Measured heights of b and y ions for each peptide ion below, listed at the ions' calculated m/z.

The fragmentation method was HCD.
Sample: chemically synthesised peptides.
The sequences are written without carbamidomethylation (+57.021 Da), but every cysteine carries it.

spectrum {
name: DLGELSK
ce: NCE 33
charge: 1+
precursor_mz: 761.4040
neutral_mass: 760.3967
#Product m/z | rel_int | annotation
147.11 | 270 | y1
229.12 | 649 | b2
234.14 | 829 | y2
286.14 | 579 | b3
347.23 | 749 | y3
415.18 | 999 | b4
476.27 | 100 | y4
528.27 | 120 | b5
533.29 | 410 | y5
615.30 | 120 | b6
646.38 | 360 | y6
}

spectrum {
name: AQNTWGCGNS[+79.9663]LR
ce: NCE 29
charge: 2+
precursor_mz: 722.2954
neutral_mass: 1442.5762
#Product m/z | rel_int | annotation
175.12 | 270 | y1
200.10 | 719 | b2
288.20 | 210 | y2
314.15 | 180 | b3
415.19 | 220 | b4
626.27 | 160 | y5
843.32 | 999 | y7
1029.40 | 529 | y8
1130.44 | 220 | y9
1244.49 | 210 | y10
}

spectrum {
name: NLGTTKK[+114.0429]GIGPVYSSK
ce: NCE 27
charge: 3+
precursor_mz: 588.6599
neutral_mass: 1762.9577
#Product m/z | rel_int | annotation
147.11 | 30 | y1
228.13 | 150 | b2
234.14 | 20 | y2
285.16 | 20 | b3
321.18 | 30 | y3
340.68 | 30 | y6^2
369.20 | 20 | y7^2
386.20 | 20 | b4
484.24 | 30 | y4
583.31 | 40 | y5
639.36 | 20 | y11^2
680.36 | 40 | y6
689.89 | 80 | y12^2
737.38 | 180 | y7
740.41 | 150 | y13^2
768.92 | 999 | y14^2
825.46 | 50 | y15^2
850.47 | 30 | y8
907.49 | 80 | y9
1149.63 | 40 | y10
}

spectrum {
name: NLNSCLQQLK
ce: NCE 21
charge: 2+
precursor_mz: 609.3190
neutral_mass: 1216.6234
#Product m/z | rel_int | annotation
147.11 | 120 | y1
228.13 | 539 | b2
260.20 | 70 | y2
342.18 | 80 | b3
388.26 | 110 | y3
429.21 | 60 | b4
495.76 | 160 | y8^2
516.31 | 110 | y4
552.30 | 110 | y9^2
589.24 | 10 | b5
629.40 | 80 | y5
702.32 | 30 | b6
789.43 | 130 | y6
830.38 | 30 | b7
876.46 | 380 | y7
958.44 | 40 | b8
990.50 | 999 | y8
1071.53 | 60 | b9
}

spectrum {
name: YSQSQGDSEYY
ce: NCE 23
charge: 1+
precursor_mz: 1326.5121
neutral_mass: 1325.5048
#Product m/z | rel_int | annotation
345.14 | 20 | y2
379.16 | 70 | b3
466.19 | 70 | b4
561.22 | 10 | y4
594.25 | 370 | b5
651.27 | 100 | b6
733.27 | 110 | y6
766.30 | 500 | b7
853.33 | 250 | b8
861.33 | 330 | y7
948.36 | 470 | y8
982.37 | 909 | b9
1076.42 | 220 | y9
1145.44 | 999 | b10
1163.45 | 60 | y10
}

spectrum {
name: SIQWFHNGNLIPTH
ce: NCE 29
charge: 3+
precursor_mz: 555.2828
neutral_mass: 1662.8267
#Product m/z | rel_int | annotation
156.08 | 579 | y1
177.59 | 10 | y3^2
201.12 | 250 | b2
257.12 | 80 | y2
329.18 | 90 | b3
354.18 | 999 | y3
467.26 | 110 | y4
501.76 | 100 | y9^2
515.26 | 10 | b4
575.29 | 80 | y10^2
580.35 | 20 | y5
668.33 | 170 | y11^2
732.36 | 140 | y12^2
751.41 | 30 | y7
865.45 | 50 | y8
1002.51 | 30 | y9
1084.50 | 30 | b9
1149.58 | 20 | y10
1197.58 | 30 | b10
}